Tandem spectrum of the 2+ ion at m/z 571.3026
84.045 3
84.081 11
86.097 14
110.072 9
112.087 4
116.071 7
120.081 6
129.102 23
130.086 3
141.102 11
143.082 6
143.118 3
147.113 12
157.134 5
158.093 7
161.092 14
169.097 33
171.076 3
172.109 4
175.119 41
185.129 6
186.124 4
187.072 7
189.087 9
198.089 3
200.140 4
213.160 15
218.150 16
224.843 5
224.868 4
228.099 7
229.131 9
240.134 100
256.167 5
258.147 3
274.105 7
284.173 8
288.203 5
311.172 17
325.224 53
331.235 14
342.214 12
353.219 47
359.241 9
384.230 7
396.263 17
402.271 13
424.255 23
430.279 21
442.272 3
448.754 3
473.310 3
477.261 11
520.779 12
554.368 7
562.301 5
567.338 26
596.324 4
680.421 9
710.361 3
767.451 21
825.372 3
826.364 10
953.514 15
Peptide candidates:
1) TSGESLHAALR (confidence 99%)
Modified residues: none
Intensity explained: 36%
Bond coverage: 10 of 10
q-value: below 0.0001
Neutral mass: 1140.591 Da
Residues the ladder does not order: none
Peak annotations: 175.119: y1 | 567.338: y5 | 430.279: y4 | 767.451: y7 | 953.514: y9 | 86.097: imm(L/I) | 161.092: a2 | 342.214: y3-NH3 | 520.779: y10^2 | 477.261: y9^2 | 680.421: y6 | 359.241: y3 | 189.087: b2 | 110.072: imm(H) | 284.173: y5^2 | 158.093: y1-NH3 | 274.105: int(SGE) | 384.230: y7^2 | 228.099: b3-H2O | 256.167: int(AAL) | 288.203: y2 | 562.301: prec-H2O^2 | 112.087: imm(R-NH3) | 84.045: imm(E-H2O) | 448.754: y8^2 | 171.076: b2-H2O

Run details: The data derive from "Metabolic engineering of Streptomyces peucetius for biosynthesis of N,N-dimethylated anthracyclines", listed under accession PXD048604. The material is from Streptomyces peucetius subsp. caesius. Cleaved with trypsin. Acquired on Q Exactive HF with HCD.